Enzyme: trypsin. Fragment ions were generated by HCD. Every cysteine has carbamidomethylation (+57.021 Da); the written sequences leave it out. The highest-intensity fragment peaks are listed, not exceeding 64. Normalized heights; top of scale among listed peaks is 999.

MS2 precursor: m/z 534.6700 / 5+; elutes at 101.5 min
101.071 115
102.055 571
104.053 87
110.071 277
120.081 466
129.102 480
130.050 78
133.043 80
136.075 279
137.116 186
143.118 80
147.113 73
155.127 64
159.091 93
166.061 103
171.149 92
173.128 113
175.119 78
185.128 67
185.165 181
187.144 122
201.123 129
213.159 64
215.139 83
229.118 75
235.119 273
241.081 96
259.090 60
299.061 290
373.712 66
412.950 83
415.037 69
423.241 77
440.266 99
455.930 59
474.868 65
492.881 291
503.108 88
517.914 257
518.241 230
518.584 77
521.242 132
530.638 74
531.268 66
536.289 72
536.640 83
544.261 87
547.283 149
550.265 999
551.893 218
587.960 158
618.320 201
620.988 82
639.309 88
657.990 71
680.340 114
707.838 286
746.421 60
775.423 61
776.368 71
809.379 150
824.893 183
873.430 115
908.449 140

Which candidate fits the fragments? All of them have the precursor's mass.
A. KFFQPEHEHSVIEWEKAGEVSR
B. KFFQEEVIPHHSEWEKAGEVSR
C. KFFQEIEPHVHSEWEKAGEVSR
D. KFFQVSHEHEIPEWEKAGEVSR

KFFQEEVIPHHSEWEKAGEVSR (B).

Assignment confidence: 0.99
Peak annotations:
- Imm-Q, 101.071
- Imm-E, 102.055
- Imm-H, 110.071
- Imm-F, 120.081
- Imm-W, 159.091
- y1, 175.119
- int(VI-CO), 185.165
- int(EV-CO), 201.123
- int(VI), 213.159
- int(EV), 229.118
- int(PH), 235.119
- int(EE-H2O), 241.081
- int(EE), 259.090
- y7 2+, 373.712
- b3, 423.241
- y13 3+, 517.914
- y9 2+, 531.268
- y5, 547.283
- y14 3+, 550.265
- y15 3+, 587.960
- y6, 618.320
- y16 3+, 620.988
- y11 2+, 639.309
- b5, 680.340
- y12 2+, 707.838
- y7, 746.421
- y13 2+, 776.368
- b6, 809.379
- y14 2+, 824.893
- b7, 908.449